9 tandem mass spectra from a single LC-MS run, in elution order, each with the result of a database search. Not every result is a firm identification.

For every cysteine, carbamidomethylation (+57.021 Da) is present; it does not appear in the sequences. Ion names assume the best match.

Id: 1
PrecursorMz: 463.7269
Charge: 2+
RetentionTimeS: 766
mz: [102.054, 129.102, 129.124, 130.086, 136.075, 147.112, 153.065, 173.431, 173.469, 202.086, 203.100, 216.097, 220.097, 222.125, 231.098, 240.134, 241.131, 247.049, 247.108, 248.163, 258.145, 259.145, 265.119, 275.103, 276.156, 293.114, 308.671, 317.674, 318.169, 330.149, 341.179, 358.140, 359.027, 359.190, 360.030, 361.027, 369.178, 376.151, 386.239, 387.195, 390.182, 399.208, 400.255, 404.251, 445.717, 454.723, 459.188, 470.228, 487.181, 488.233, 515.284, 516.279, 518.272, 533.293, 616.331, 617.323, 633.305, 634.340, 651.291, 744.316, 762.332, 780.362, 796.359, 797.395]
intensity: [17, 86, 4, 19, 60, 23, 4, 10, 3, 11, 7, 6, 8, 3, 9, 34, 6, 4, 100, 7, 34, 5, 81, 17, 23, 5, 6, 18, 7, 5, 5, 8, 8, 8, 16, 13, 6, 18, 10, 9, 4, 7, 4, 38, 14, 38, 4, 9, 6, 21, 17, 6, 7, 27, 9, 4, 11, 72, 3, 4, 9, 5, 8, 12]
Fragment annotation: y1 +K (147.112), y2 +E (276.156), y3 +K (404.251), y4 +E (533.293), y5 +T (634.340), y5^2+ (317.674), y6 +Y (797.395), y6^2+ (399.208), b2 +EY (293.114), b5 +TEK (651.291), y1-H2O (129.102), y1-NH3 (130.086), y2-H2O (258.145), y3-H2O (386.239), y4-H2O (515.284), y5-H2O (616.331), y5-NH3 (617.323), y5-H2O^2+ (308.671), b2-H2O (275.103), b3-H2O (376.151), b6-H2O (762.332), a1 (102.054), a2 (265.119), p-H2O^2+ (454.723), int. TE (231.098), int. TEK-H2O (341.179), int. TEK (359.190), int. TEKE (488.233), imm Y (136.075)
Best candidate: EYTEKEK (confidence 0.95)
Chemical formula: C40H63N9O16; Theoretical neutral mass: 925.4393 Da; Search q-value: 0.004

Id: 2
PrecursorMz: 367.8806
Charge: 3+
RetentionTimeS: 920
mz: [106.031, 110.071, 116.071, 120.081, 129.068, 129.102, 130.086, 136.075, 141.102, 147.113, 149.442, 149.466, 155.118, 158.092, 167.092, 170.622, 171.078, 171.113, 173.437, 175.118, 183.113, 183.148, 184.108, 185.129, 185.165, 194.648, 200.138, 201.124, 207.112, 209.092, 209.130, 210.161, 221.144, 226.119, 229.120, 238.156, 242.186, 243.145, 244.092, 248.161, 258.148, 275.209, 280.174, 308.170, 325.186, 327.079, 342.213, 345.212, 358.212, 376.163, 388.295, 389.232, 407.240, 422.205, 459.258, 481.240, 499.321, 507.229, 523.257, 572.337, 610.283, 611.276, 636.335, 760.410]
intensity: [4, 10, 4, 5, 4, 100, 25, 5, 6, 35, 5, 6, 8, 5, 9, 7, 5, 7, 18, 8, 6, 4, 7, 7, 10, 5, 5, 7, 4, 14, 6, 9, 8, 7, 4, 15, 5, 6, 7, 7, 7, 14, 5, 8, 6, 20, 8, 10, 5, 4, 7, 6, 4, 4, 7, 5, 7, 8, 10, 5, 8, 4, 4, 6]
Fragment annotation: y1 +K (147.113), y2 +K (275.209), y3 +L (388.295), y3^2+ (194.648), y6 +ENE (760.410), b2 +NK (243.145), b3 +V (342.213), y1-H2O (129.102), y1-NH3 (130.086), y4-H2O (499.321), b2-NH3 (226.119), b3-NH3 (325.186)
Best candidate: NKVENELKK (confidence 0.75)

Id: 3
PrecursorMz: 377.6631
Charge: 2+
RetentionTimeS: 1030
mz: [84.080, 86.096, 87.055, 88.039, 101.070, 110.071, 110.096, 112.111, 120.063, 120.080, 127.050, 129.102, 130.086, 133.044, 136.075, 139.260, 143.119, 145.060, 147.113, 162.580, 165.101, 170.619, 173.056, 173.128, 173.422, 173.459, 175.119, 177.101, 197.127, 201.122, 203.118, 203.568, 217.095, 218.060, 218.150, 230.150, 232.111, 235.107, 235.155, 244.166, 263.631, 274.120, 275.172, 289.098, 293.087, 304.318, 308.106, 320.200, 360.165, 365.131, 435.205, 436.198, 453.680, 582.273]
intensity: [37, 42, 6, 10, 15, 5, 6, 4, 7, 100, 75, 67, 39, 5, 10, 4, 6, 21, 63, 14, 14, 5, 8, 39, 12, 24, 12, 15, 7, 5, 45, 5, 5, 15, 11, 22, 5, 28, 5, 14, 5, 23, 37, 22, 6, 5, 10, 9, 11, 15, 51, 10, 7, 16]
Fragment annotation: y1 +K (147.113), y2 +A (218.150), y3 +G (275.172), y4 +C (435.205), y5 +F (582.273), b2 +GD (173.056), y1-H2O (129.102), y1-NH3 (130.086), y2-NH3 (201.122), a2 (145.060), int. CGA (289.098), int. FCG (365.131), imm K-NH3 (84.080), imm D (88.039), imm F (120.080), imm C(cam) (133.044)
Best candidate: GDFCGAK (confidence 0.85)
Chemical formula: C31H47N9O11S; Theoretical neutral mass: 753.3116 Da; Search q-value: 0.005

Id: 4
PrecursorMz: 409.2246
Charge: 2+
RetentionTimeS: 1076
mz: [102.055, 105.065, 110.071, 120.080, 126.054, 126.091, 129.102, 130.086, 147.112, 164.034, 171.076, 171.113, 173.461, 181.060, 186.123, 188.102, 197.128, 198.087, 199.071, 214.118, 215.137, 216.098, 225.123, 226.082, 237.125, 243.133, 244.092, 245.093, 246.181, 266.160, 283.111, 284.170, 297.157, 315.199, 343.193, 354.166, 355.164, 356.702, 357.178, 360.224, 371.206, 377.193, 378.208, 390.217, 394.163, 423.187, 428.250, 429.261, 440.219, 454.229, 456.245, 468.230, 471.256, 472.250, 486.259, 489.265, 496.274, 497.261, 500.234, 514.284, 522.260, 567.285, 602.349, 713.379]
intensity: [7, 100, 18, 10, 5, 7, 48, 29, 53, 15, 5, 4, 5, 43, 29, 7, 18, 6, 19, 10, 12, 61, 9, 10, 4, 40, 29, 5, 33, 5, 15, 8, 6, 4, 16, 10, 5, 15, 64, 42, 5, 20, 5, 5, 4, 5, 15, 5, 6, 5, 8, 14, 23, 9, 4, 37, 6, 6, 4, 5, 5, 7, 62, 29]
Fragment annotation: y1 +K (147.112), y2 +V (246.181), y3 +N (360.224), y4 +E (489.265), y5 +L (602.349), b2 +SQ (216.098), y1-H2O (129.102), y1-NH3 (130.086), y3-NH3 (343.193), y4-H2O (471.256), y6-NH3 (713.379), y6-H2O^2+ (356.702), b2-H2O (198.087), b2-NH3 (199.071), a2 (188.102), int. LEN (357.178), int. LENV (456.245), imm E (102.055)
Best candidate: SQLENVK (confidence 0.90)
Chemical formula: C34H60N10O13; Theoretical neutral mass: 816.4341 Da; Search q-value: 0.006

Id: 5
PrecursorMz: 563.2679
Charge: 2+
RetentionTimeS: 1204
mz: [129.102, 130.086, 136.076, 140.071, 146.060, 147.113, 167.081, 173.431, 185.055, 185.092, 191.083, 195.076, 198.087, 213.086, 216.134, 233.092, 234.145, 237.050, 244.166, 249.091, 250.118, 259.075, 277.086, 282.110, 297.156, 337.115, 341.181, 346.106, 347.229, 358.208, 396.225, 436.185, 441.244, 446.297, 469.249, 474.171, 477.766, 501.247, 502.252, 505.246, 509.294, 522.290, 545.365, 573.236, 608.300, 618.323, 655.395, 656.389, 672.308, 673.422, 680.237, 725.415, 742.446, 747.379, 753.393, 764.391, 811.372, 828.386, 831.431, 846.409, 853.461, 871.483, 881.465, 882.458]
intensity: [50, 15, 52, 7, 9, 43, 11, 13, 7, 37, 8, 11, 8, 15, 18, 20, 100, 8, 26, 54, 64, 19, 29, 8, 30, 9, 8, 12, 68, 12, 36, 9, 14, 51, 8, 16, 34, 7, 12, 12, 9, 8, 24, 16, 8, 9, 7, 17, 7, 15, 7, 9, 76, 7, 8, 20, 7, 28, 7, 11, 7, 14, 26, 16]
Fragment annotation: -
Best candidate: unidentified

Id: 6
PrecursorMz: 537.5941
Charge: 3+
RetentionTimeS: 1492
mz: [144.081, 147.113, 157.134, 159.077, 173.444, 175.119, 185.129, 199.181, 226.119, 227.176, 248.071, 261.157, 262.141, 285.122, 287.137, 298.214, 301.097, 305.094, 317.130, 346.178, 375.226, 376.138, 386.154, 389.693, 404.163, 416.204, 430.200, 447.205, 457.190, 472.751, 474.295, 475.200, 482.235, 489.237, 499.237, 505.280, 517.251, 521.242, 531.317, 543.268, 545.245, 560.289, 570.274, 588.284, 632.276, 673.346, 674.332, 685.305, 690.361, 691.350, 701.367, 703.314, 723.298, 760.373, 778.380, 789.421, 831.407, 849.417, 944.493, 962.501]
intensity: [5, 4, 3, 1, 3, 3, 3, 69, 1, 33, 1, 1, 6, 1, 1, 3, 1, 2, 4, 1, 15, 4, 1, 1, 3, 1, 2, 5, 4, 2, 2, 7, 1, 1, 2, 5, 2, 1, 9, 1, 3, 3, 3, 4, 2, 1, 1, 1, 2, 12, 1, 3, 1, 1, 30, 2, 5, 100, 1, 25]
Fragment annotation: y1 +K (147.113), y2 +N (261.157), y6 (778.380), y6^2+ (389.693), y7 +A (849.417), y8 +I (962.501), y6-H2O (760.373), y7-H2O (831.407), y7-H2O^2+ (416.204), y8-H2O (944.493), y8-H2O^2+ (472.751), int. IA-CO (157.134), int. IA (185.129)
Best candidate: LQM[+15.9949]EMIAM[+15.9949]ELQNK (confidence 0.40); else LQMEM[+15.9949]IAM[+15.9949]ELQNK (confidence 0.05)
The doubt is over which residue is modified.
Probable second peptide in the scan: ILASCGVLDK/2 at m/z 538.30, with b2 (227.176), y2 (262.141), b3 (298.214), y3 (375.226), y4 (474.295), y5 (531.317), y6 (691.350), b7 (701.367)

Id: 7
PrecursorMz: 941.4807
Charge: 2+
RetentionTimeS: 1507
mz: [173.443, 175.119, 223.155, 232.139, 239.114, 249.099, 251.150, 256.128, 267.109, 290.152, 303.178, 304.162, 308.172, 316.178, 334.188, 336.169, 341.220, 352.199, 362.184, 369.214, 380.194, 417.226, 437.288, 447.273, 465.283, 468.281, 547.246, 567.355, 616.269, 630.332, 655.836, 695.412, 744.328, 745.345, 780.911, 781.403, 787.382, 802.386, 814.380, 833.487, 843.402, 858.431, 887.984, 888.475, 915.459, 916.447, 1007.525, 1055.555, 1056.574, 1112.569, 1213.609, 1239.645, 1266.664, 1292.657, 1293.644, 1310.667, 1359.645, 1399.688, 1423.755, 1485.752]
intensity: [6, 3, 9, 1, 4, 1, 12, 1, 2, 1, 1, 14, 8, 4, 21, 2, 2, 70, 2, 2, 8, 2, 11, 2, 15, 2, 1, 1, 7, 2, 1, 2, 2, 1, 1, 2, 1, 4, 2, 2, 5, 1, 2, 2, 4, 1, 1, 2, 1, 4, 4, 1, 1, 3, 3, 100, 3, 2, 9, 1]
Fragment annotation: -
Best candidate: no reliable match

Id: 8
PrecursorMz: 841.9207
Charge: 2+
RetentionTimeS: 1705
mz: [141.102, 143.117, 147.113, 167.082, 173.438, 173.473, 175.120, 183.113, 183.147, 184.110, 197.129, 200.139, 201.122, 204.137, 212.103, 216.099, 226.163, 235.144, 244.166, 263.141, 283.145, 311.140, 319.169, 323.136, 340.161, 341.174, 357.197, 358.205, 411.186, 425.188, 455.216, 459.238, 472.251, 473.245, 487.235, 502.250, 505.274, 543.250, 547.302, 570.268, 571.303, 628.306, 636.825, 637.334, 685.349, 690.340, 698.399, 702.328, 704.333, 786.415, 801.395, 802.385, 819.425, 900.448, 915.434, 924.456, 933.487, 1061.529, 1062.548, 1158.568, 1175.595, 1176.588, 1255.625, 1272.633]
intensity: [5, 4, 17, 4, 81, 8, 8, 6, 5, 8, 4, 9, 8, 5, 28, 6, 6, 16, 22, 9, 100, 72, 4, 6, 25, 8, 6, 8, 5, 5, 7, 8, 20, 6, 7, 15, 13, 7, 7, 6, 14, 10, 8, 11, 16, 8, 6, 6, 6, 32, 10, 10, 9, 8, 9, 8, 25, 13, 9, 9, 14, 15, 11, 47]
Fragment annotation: -
Best candidate: no confident match

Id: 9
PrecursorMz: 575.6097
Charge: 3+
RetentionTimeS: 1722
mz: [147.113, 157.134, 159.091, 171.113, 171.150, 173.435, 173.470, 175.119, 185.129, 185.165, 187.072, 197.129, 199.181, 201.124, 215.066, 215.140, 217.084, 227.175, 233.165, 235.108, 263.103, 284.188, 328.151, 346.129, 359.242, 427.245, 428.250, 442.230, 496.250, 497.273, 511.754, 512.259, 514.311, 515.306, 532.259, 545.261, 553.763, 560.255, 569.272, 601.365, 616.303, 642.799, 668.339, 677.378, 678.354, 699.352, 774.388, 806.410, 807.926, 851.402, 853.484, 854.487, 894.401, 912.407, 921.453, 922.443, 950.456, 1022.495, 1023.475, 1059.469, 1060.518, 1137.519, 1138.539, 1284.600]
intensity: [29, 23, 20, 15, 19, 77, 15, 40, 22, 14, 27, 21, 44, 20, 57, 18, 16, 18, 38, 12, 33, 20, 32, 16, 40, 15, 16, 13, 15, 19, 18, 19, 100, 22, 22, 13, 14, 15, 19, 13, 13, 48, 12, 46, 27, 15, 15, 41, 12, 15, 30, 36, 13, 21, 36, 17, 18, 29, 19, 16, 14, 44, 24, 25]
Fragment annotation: -
Best candidate: no reliable match
Several fragments fit a peptide of similar m/z: IAAEGLIFDEATPDHK/3 at m/z 576.29, with y1 (147.113), b2 (185.129), b5 (442.230), y4 (496.250), y6 (668.339), y8 (912.407), y9 (1059.469)

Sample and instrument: organism=Fusobacterium nucleatum subsp. nucleatum ATCC 23726. Experimental condition: strain: ATCC 23726. Protease for the digest: trypsin. The peptide ions were fragmented by HCD; the mass spectrometer was Orbitrap Fusion.